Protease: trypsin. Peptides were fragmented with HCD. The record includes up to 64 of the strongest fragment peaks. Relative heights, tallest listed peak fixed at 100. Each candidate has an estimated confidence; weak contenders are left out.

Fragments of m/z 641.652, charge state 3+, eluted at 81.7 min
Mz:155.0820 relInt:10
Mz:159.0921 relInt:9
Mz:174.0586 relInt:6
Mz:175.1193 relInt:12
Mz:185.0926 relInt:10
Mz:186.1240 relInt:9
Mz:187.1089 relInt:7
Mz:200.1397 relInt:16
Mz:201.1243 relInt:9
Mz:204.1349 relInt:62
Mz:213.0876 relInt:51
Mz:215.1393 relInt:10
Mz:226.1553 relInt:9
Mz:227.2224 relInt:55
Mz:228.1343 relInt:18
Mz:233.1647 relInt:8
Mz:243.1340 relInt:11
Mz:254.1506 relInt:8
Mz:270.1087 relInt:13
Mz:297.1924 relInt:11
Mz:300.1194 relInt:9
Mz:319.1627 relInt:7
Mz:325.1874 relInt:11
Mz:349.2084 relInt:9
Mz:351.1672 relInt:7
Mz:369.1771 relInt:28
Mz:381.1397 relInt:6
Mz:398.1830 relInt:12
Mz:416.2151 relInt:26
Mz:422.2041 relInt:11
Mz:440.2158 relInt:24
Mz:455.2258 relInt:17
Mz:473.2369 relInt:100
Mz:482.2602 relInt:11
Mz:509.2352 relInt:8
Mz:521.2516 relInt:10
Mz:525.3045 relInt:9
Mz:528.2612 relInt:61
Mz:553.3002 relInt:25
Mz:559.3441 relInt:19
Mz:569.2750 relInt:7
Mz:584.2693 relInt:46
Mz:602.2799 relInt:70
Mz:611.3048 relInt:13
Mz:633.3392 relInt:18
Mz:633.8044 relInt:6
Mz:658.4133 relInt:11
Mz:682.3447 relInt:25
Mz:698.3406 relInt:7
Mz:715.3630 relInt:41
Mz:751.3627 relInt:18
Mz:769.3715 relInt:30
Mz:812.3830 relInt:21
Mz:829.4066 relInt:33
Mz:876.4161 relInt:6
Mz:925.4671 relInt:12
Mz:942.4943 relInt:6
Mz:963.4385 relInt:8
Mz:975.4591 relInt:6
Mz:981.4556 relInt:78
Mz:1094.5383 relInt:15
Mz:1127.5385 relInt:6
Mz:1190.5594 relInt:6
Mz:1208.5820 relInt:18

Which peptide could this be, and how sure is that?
{"APGVDIESPDLNIEGPDGK": "99%"}

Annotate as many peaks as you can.
155.0820 -> internal PG, 185.0926 -> internal SP, 186.1240 -> y2-H2O, 187.1089 -> y2-NH3, 200.1397 -> internal LN-CO, 204.1349 -> y2, 213.0876 -> internal PD, 215.1393 -> internal IE-CO, 228.1343 -> internal LN, 243.1340 -> internal IE, 254.1506 -> internal PGV, 270.1087 -> internal GPD, 297.1924 -> a4, 300.1194 -> internal SPD, 319.1627 -> y3, 325.1874 -> b4, 369.1771 -> internal PGVD, 416.2151 -> y4, 422.2041 -> b5-H2O, 440.2158 -> b5, 455.2258 -> y5-H2O, 473.2369 -> y5, 482.2602 -> internal PGVDI, 525.3045 -> a6, 553.3002 -> b6, 569.2750 -> y11-NH3(2+), 584.2693 -> y6-H2O, 602.2799 -> y6, 611.3048 -> internal PGVDIE, 682.3447 -> b7, 698.3406 -> y7-NH3, 715.3630 -> y7, 751.3627 -> b8-H2O, 769.3715 -> b8, 812.3830 -> y8-NH3, 829.4066 -> y8, 925.4671 -> y9-NH3, 942.4943 -> y9, 963.4385 -> b10-H2O, 981.4556 -> b10, 1094.5383 -> b11, 1208.5820 -> b12

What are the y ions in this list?
y2, y3, y4, y5, y6, y7, y8 and y9.

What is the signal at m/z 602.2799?
At m/z 602.2799 the ion is y6, which denotes the last 6 residues (EGPDGK), charge 1+.

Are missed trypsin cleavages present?
No, none.

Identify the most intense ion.
The ion at m/z 473.2369 is y5, corresponding to the last 5 residues (GPDGK), charge 1+.